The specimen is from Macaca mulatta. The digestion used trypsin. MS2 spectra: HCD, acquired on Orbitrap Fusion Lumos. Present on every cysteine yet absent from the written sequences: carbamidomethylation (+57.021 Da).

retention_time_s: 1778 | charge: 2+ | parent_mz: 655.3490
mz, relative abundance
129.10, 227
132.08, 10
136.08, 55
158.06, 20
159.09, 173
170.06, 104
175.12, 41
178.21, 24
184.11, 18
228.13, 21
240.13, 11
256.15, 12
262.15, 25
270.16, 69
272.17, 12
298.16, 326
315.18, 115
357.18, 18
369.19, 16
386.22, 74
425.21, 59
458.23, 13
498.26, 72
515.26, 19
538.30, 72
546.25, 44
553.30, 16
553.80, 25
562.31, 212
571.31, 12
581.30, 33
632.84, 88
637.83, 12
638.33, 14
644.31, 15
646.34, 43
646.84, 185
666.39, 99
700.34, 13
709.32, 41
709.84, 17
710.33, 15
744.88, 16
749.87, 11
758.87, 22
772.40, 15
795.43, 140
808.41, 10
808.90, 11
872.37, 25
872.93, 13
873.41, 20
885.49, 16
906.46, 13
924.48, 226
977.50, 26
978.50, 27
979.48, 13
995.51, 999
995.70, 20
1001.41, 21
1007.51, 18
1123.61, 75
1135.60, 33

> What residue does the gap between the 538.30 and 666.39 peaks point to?
Gap 128.09: lysine (K), residue mass 128.09.

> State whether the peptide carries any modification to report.
No modification to report.

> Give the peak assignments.
175.12: y1, 262.15: y2, 425.21: y3, 538.30: y4, 666.39: y5, 795.43: y6, 924.48: y7, 995.51: y8, 498.26: y8^2, 1123.61: y9, 562.31: y9^2, 315.18: b2, 386.22: b3, 515.26: b4, 644.31: b5, 772.40: b6, 885.49: b7, 906.46: y7-H2O, 977.50: y8-H2O, 978.50: y8-NH3, 553.30: y9-H2O^2, 553.80: y9-NH3^2, 298.16: b2-NH3, 369.19: b3-NH3, 646.34: parent-H2O^2, 646.84: parent-NH3^2, 458.23: internal KAEE, 136.08: imm Y, 159.09: imm W

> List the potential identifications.
- WKAEEKLYSR (high)

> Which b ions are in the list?
b2, b3, b4, b5, b6 and b7.